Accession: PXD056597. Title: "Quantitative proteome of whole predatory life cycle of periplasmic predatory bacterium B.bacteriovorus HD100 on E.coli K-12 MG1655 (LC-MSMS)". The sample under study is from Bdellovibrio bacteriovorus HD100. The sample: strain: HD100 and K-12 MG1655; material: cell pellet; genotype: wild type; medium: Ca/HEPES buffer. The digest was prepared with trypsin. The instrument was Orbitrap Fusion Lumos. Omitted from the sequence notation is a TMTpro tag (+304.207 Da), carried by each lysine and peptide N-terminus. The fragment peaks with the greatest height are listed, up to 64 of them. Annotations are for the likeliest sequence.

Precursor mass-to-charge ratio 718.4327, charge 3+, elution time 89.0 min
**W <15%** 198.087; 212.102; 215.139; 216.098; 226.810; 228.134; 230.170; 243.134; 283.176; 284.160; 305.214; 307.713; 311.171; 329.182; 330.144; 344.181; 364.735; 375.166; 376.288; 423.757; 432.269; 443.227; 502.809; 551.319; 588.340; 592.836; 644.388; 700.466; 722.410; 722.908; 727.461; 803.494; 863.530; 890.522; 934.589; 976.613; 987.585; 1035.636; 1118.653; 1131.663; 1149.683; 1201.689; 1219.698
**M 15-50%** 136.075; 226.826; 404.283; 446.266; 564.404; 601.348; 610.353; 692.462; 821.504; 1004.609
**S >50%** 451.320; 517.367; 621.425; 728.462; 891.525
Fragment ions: b4 at 728.462; b2 at 517.367; y1 at 451.320; y3 at 621.425; b5 at 891.525; y4 at 692.462; Y immonium at 136.075; y5 at 821.504; b6 at 1004.609; b1 at 404.283; y2 at 564.404; internal NT at 216.098; a5 at 863.530; internal PN at 212.102; internal LNT-H2O at 311.171; y5-H2O at 803.494; y6 at 934.589; b7 at 1118.653; internal LNT at 329.182; internal NT-H2O at 198.087; internal TL at 215.139; cleaved tag at 305.214; internal PNY at 375.166; internal LE at 243.134; b8-H2O at 1201.689; a4 at 700.466; a1 at 376.288; internal TLE at 344.181; b8 at 1219.698; a6 at 976.613; y8 at 1149.683; internal LN at 228.134; y7 at 1035.636; y8-H2O at 1131.663; b6-NH3 at 987.585
Call: VLPNYLNTLEAGLK, very high
Formula: C87[13C]14H167N19[15N]4O27; Calculated mass: 2152.2753 Da; Precursor mass error: +0.5 ppm; From protein: Gst protein (gst, Q6MHF5); Location: 132-145; Protein's organism: Bdellovibrio bacteriovorus; Order taken from the database: P3-N4